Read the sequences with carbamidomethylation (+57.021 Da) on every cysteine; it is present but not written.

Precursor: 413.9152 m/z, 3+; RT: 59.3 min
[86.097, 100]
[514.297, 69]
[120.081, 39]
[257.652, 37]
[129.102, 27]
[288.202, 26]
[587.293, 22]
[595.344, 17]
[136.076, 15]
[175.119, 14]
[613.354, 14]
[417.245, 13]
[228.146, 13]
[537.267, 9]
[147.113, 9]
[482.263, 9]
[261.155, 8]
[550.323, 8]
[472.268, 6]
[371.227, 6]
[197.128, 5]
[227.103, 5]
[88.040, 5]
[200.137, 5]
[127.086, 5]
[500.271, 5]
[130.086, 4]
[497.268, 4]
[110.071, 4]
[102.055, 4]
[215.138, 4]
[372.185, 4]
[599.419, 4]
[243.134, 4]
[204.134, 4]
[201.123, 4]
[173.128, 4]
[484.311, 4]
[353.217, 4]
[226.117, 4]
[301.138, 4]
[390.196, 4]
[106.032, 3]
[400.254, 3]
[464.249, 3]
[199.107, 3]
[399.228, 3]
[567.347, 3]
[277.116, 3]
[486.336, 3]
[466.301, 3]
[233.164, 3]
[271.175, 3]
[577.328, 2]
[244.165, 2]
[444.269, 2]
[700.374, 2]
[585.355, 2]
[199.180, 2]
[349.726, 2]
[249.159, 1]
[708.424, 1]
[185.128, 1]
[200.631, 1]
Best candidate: ELKELLPEIR
Probability: 99%
Also possible: none found
PTMs: none | Elemental formula: C56H98N14O17 | Precursor mass error: +0.3 ppm | Cleavages seen: 8 of 9 | Stretches of unproven order: E1-L2
Marked peaks: 175.119 = y1 | 288.202 = y2 | 417.245 = y3 | 514.297 = y4 | 257.652 = y4++ | 243.134 = b2 | 371.227 = b3 | 500.271 = b4 | 613.354 = b5 | 271.175 = y2-NH3 | 497.268 = y4-NH3 | 353.217 = b3-H2O | 482.263 = b4-H2O | 595.344 = b5-H2O | 708.424 = b6-H2O | 102.055 = a1 | 215.138 = a2 | 585.355 = a5 | 199.107 = internal-PE-CO | 227.103 = internal-PE | 484.311 = internal-LKEL | 86.097 = imm(L/I)
Probably mixed in: RAPFDLFENK (3+, m/z 412.88): 147.113 = y1 | 228.146 = b2 | 261.155 = y2 | 390.196 = y3 | 472.268 = b4 | 537.267 = y4 | 587.293 = b5 | 700.374 = b6

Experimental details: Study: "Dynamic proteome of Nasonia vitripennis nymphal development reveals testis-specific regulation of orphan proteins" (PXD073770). Taxonomy: Nasonia vitripennis. Protease for the digest: trypsin. The spectra were recorded on Q Exactive HF.